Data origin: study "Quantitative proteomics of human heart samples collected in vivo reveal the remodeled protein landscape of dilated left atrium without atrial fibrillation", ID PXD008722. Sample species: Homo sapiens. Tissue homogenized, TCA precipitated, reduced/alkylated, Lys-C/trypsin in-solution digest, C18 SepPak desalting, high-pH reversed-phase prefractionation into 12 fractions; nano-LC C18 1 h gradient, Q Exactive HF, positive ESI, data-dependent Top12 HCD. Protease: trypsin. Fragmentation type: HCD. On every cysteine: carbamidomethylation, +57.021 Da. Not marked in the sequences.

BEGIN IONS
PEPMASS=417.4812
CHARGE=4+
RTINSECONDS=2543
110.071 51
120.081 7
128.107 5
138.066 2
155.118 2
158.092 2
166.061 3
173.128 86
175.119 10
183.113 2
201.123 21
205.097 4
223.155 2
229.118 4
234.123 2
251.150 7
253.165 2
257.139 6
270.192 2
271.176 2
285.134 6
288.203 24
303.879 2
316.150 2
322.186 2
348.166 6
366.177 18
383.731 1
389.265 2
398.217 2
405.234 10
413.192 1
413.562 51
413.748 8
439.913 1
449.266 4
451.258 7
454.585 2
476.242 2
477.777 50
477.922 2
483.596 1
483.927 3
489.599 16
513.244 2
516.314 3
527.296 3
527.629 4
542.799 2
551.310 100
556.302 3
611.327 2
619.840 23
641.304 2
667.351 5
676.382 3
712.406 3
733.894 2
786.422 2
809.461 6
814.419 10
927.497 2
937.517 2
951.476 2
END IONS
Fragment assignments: {"175.12": "y1 +R", "288.20": "y2 +L", "516.31": "y4 +VE", "413.75": "y7^2 +PGR", "449.27": "y8^2 +A", "477.78": "y9^2 +G", "551.31": "y10^2 +F", "619.84": "y11^2 +H", "413.56": "y11^3", "676.38": "y12^2 +L", "451.26": "y12^3", "733.89": "y13^2 +D", "489.60": "y13^3", "527.30": "y14^3 +L", "201.12": "b2 +SL", "316.15": "b3 +D", "158.09": "y1-NH3", "270.19": "y2-H2O", "271.18": "y2-NH3", "712.41": "y6-NH3", "809.46": "y7-NH3", "405.23": "y7-NH3^2", "937.52": "y9-NH3", "542.80": "y10-NH3^2", "611.33": "y11-NH3^2", "183.11": "b2-H2O", "173.13": "a2", "556.30": "precursor^3", "205.10": "internal-FG", "223.16": "internal-LH-CO", "229.12": "internal-LD", "251.15": "internal-LH", "257.14": "internal-HF-CO", "285.13": "internal-HF", "366.18": "internal-DLH", "398.22": "internal-LHF", "413.19": "internal-HFGA", "513.24": "internal-DLHF", "110.07": "immonium H", "120.08": "immonium F", "527.63": "y14^3 13C"}
Suggested sequence: SLDLHFGAPGRVELR
Confidence: 0.99
Elemental formula: C74H119N23O21
Precursor error: +0.4 ppm
Backbone bonds with an ion: 11 of 14
From protein: Obscurin-like protein 1 (OBSL1, O75147)
Order taken from the database: P9-R11, V12-E13